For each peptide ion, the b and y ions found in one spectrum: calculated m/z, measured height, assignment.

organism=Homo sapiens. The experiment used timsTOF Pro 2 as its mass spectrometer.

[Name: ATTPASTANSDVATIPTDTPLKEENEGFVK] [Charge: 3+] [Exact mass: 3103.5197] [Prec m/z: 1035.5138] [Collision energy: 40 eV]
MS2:
815.389 | 1.000 (b9)
902.421 | 0.667 (b10)
1416.201 | 0.659 (y27²⁺)
1044.547 | 0.372 (y19²⁺)
630.309 | 0.364 (b7)
852.428 | 0.318 (y15²⁺)
1102.060 | 0.271 (y20²⁺)
1288.640 | 0.264 (y24²⁺)
1238.116 | 0.256 (y23²⁺)
1289.674 | 0.240 (y11)
442.230 | 0.233 (b5)
1202.598 | 0.225 (y22²⁺)
1367.675 | 0.202 (y26²⁺)
1145.576 | 0.171 (y21²⁺)
1332.156 | 0.163 (y25²⁺)
274.140 | 0.093 (b3)
695.864 | 0.093 (y12²⁺)
579.314 | 0.085 (y5)
995.012 | 0.085 (y18²⁺)
1479.714 | 0.085 (b29²⁺)
//

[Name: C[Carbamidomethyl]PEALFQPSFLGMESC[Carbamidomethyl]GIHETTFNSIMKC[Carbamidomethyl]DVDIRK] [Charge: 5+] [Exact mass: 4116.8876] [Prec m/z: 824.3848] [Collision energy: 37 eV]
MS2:
718.323 | 1.000 (b6)
943.434 | 0.893 (b8)
1030.466 | 0.708 (b9)
571.254 | 0.680 (b5)
1033.546 | 0.670 (y8)
303.214 | 0.660 (y2)
458.170 | 0.602 (b4)
453.229 | 0.534 (y7²⁺)
846.381 | 0.398 (b7)
914.458 | 0.369 (y15²⁺)
387.133 | 0.340 (b3)
1132.562 | 0.330 (y19²⁺)
1177.535 | 0.330 (b10)
582.797 | 0.272 (y9²⁺)
1256.093 | 0.262 (y21²⁺)
1320.614 | 0.233 (y22²⁺)
1414.645 | 0.223 (y24²⁺)
416.298 | 0.194 (y3)
1047.509 | 0.117 (y17²⁺)
745.420 | 0.107 (y6)
1164.586 | 0.107 (y9)
//

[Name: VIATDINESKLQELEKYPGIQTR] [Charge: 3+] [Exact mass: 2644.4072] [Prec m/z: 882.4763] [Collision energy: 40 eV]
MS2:
962.542 | 1.000 (y8)
1017.037 | 0.804 (y17²⁺)
1131.092 | 0.627 (y19²⁺)
1204.668 | 0.627 (y10)
1217.135 | 0.627 (y21²⁺)
960.015 | 0.569 (y16²⁺)
834.447 | 0.471 (y7)
1091.584 | 0.451 (y9)
1333.711 | 0.392 (y11)
671.383 | 0.314 (y6)
481.775 | 0.196 (y8²⁺)
1181.616 | 0.196 (y20²⁺)
//

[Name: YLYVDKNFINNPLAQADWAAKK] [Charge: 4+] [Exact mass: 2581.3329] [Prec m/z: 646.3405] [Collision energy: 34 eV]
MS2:
713.875 | 1.000 (y13²⁺)
1043.520 | 1.000 (b8)
417.282 | 0.802 (y4)
277.155 | 0.674 (b2)
603.361 | 0.570 (y5)
917.484 | 0.558 (y8)
459.246 | 0.512 (y8²⁺)
551.306 | 0.488 (y10²⁺)
599.833 | 0.488 (y11²⁺)
654.313 | 0.302 (b5)
741.375 | 0.302 (b12²⁺)
988.521 | 0.279 (y9)
896.451 | 0.267 (b7)
346.245 | 0.256 (y3)
1101.605 | 0.256 (y10)
782.408 | 0.140 (b6)
718.388 | 0.128 (y6)
789.425 | 0.128 (y7)
1198.658 | 0.128 (y11)
//

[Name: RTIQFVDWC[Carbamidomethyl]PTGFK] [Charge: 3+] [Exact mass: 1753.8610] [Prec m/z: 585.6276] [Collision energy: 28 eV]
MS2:
646.367 | 1.000 (b5)
499.299 | 0.833 (b4)
860.462 | 0.722 (b7)
549.303 | 0.710 (y5)
371.240 | 0.574 (b3)
745.436 | 0.562 (b6)
1010.440 | 0.531 (y8)
452.250 | 0.420 (y4)
351.203 | 0.401 (y3)
373.221 | 0.333 (b6²⁺)
1109.508 | 0.321 (y9)
523.775 | 0.315 (b8²⁺)
294.181 | 0.290 (y2)
895.413 | 0.210 (y7)
1046.542 | 0.167 (b8)
1206.572 | 0.167 (b9)
709.334 | 0.130 (y6)
1256.577 | 0.068 (y10)
258.156 | 0.062 (b2)
//

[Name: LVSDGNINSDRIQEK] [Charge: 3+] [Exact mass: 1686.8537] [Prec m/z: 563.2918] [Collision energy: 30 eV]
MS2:
738.358 | 1.000 (y13²⁺)
694.842 | 0.864 (y12²⁺)
788.426 | 0.757 (y6)
608.818 | 0.689 (y10²⁺)
989.501 | 0.631 (y8)
1216.628 | 0.553 (y10)
787.892 | 0.534 (y14²⁺)
875.458 | 0.505 (y7)
404.214 | 0.485 (y3)
495.254 | 0.485 (y8²⁺)
637.328 | 0.456 (y11²⁺)
276.155 | 0.398 (y2)
551.796 | 0.388 (y9²⁺)
673.399 | 0.350 (y5)
1102.585 | 0.350 (y9)
813.410 | 0.262 (b8)
586.289 | 0.107 (b11²⁺)
//

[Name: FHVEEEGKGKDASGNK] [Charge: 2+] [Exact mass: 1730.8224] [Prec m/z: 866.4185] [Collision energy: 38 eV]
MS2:
776.390 | 1.000 (y8)
961.506 | 0.720 (y10)
904.485 | 0.683 (y9)
285.135 | 0.659 (b2)
642.288 | 0.622 (b5)
318.177 | 0.488 (y3)
771.331 | 0.390 (b6)
591.273 | 0.293 (y6)
1141.564 | 0.159 (b10)
513.246 | 0.146 (b4)
384.203 | 0.134 (b3)
1471.681 | 0.134 (b14)
//

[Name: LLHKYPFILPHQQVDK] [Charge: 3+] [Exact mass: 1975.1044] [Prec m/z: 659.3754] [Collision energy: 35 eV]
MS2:
851.437 | 1.000 (y7)
655.393 | 0.877 (b5)
377.696 | 0.827 (y6²⁺)
617.325 | 0.775 (y5)
482.764 | 0.735 (y8²⁺)
450.261 | 0.633 (b7²⁺)
661.367 | 0.623 (y11²⁺)
539.306 | 0.602 (y9²⁺)
376.726 | 0.582 (b6²⁺)
364.234 | 0.510 (b3)
742.898 | 0.449 (y12²⁺)
492.329 | 0.439 (b4)
426.222 | 0.428 (y7²⁺)
506.803 | 0.428 (b8²⁺)
754.384 | 0.255 (y6)
361.208 | 0.122 (y3)
1077.605 | 0.122 (y9)
964.521 | 0.112 (y8)
1012.598 | 0.112 (b8)
875.475 | 0.102 (y14²⁺)
899.514 | 0.102 (b7)
1125.682 | 0.102 (b9)
1484.790 | 0.102 (y12)
//

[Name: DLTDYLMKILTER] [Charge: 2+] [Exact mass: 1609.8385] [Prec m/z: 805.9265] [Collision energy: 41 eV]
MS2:
759.472 | 1.000 (y6)
405.209 | 0.955 (y3)
518.293 | 0.955 (y4)
890.513 | 0.767 (y7)
852.381 | 0.662 (b7)
608.256 | 0.594 (b5)
229.118 | 0.579 (b2)
1003.597 | 0.549 (y8)
445.193 | 0.511 (b4)
330.166 | 0.474 (b3)
721.340 | 0.421 (b6)
1206.644 | 0.414 (b10)
1382.735 | 0.398 (y11)
1093.560 | 0.323 (b9)
631.377 | 0.308 (y5)
304.162 | 0.286 (y2)
1281.687 | 0.278 (y10)
1166.660 | 0.226 (y9)
//

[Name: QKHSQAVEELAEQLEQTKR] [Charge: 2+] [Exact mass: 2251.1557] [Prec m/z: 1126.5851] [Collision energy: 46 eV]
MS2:
1102.585 | 1.000 (y9)
779.416 | 0.902 (b7)
1215.669 | 0.771 (y10)
1643.860 | 0.508 (y14)
902.505 | 0.443 (y7)
404.262 | 0.410 (y3)
609.310 | 0.377 (b5)
1591.807 | 0.344 (b14)
532.320 | 0.328 (y4)
1221.622 | 0.328 (b11)
//

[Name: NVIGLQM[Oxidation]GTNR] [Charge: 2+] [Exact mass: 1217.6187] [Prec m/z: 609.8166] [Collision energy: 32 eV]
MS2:
447.231 | 1.000 (y4)
892.431 | 0.582 (y8)
384.224 | 0.569 (b4)
722.325 | 0.484 (y6)
1005.515 | 0.366 (y9)
594.266 | 0.301 (y5)
835.409 | 0.281 (y7)
390.210 | 0.242 (y3)
327.203 | 0.177 (b3)
829.424 | 0.170 (b8)
772.402 | 0.163 (b7)
//

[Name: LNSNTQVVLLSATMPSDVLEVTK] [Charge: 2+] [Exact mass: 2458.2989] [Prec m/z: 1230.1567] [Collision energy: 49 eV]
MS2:
987.536 | 1.000 (y9)
1219.624 | 0.643 (y11)
530.257 | 0.552 (b5)
1082.620 | 0.461 (b10)
1377.693 | 0.421 (y13)
803.451 | 0.380 (y7)
1118.576 | 0.380 (y10)
757.384 | 0.371 (b7)
476.271 | 0.353 (y4)
969.536 | 0.348 (b9)
1472.778 | 0.335 (b14)
1603.861 | 0.326 (y15)
856.452 | 0.285 (b8)
1290.661 | 0.276 (y12)
1341.737 | 0.262 (b13)
1490.777 | 0.262 (y14)
890.483 | 0.258 (y8)
347.229 | 0.253 (y3)
658.315 | 0.249 (b6)
1169.652 | 0.226 (b11)
688.424 | 0.195 (y6)
589.356 | 0.172 (y5)
1240.690 | 0.050 (b12)
429.209 | 0.045 (b4)
//